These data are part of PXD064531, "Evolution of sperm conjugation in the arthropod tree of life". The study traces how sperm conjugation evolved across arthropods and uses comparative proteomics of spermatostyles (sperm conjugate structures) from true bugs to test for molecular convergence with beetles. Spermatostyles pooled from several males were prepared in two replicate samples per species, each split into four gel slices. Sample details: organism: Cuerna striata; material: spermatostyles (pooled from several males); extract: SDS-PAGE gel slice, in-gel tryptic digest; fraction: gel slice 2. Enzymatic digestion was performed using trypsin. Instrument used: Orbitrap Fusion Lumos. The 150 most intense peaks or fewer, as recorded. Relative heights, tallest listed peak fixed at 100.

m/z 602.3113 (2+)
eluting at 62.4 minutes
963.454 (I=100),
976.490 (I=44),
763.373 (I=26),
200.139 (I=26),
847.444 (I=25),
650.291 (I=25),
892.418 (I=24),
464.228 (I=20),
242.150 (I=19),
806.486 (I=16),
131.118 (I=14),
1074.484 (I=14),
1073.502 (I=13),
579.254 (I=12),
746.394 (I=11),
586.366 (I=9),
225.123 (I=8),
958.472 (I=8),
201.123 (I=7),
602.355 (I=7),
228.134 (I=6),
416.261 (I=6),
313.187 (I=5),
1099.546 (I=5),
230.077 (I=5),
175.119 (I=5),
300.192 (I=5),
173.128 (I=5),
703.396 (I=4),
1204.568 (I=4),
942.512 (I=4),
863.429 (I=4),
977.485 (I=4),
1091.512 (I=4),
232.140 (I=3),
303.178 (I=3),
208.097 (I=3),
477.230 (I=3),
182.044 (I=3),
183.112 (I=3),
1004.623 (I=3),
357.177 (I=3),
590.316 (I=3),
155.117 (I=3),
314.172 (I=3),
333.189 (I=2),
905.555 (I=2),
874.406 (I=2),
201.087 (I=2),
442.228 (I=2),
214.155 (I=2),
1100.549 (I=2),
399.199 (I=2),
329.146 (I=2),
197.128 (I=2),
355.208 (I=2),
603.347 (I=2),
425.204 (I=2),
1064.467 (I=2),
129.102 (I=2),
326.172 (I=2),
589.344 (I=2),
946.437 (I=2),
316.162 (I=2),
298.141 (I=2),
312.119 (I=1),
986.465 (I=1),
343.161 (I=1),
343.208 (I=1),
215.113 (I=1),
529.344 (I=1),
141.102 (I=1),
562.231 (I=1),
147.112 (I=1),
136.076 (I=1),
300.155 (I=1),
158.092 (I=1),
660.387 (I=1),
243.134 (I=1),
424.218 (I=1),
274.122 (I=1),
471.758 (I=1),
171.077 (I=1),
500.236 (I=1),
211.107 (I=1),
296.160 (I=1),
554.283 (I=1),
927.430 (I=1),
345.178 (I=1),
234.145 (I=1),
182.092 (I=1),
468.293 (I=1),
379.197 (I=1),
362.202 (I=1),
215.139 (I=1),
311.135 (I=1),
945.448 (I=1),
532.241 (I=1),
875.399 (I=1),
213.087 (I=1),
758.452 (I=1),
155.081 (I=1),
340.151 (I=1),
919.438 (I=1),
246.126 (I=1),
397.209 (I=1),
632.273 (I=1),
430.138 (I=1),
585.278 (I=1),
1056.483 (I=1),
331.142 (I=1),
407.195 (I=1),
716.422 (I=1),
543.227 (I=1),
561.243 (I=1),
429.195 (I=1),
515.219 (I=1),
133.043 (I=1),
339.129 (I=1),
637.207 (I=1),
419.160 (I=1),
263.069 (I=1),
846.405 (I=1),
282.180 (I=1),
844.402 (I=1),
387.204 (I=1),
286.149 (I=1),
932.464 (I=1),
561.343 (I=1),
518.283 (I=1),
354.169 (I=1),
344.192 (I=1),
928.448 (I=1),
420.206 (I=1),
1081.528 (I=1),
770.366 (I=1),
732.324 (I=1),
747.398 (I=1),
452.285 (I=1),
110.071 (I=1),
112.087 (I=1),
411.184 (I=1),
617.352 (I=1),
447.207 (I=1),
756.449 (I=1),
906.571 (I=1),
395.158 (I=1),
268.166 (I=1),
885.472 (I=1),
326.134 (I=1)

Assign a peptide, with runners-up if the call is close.
#1 NIETC(+57.02)GILAGR: confident

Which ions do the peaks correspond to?
112.087 immonium R-NH3
133.043 immonium C(cam)
158.092 y1-NH3
175.119 y1
200.139 a2
211.107 b2-NH3
215.113 y2-NH3
228.134 b2
232.140 y2
286.149 y3-NH3
303.178 y3
331.142 int. C(+57.02)GI
340.151 b3-NH3
357.177 b3
416.261 y4
529.344 y5
586.366 y6
746.394 y7
747.398 y7 M+1
847.444 y8
958.472 y9-H2O
976.490 y9
977.485 y9 M+1
Likely also present: LQAELADMTGR, 2+, precursor 602.80. Ions: b2 242.150, b3 313.187, y3 333.189, b4 442.228, y4 464.228, y5 579.254, y6 650.291, y7 763.373, y8 892.418, y9 963.454, y10 1091.512